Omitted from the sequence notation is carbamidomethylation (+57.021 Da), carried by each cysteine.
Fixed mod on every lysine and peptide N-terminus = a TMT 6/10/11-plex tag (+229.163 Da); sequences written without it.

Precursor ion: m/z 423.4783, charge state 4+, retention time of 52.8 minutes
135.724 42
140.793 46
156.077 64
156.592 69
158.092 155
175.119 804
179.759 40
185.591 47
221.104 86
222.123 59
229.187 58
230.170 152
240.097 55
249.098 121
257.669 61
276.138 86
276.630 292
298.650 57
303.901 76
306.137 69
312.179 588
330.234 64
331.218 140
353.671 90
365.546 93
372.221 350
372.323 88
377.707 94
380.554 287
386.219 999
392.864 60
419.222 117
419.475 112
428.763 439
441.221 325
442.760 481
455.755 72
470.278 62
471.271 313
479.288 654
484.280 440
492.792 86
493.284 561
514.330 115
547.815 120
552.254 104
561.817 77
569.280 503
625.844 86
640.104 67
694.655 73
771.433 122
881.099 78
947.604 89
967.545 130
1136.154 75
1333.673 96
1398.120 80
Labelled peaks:
* 175.119 = y1
* 312.179 = y2
* 156.592 = y2^2+
* 441.221 = y3
* 569.280 = y4
* 353.671 = y5^2+
* 514.330 = b2
* 257.669 = b2^2+
* 771.433 = b4
* 386.219 = b4^2+
* 442.760 = b5^2+
* 493.284 = b6^2+
* 561.817 = b7^2+
* 625.844 = b8^2+
* 158.092 = y1-NH3
* 552.254 = y4-NH3
* 276.138 = y4-H2O^2+
* 276.630 = y4-NH3^2+
* 377.707 = b4-NH3^2+
* 967.545 = b6-H2O
* 484.280 = b6-H2O^2+
* 419.222 = precursor-NH3^4+
* 230.170 = cleaved tag
* 419.475 = precursor-NH3^4+ isotope
Proposed peptides:
1. RQQELTHQEHR 0.99
Modifications: only the fixed ones | Elemental formula: C67[13C]4H116N25[15N]O22 | Calculated monoisotopic mass: 1689.8862 Da | Precursor error: -1.2 ppm | Neutral mass: 1689.884 Da | Termini: one end was not made by the enzyme | Order not shown by the fragments: R1-Q2, Q3-E4

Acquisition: Source organism: Homo sapiens. Sample conditions: material: lung tissue; clinical group: never-smoker lung adenocarcinoma without EGFR or ALK alteration; extract: tryptic peptides, high-pH reversed-phase fraction, global proteome; fraction: 12. The proteins were cleaved with trypsin. Instrument: Q Exactive, HCD.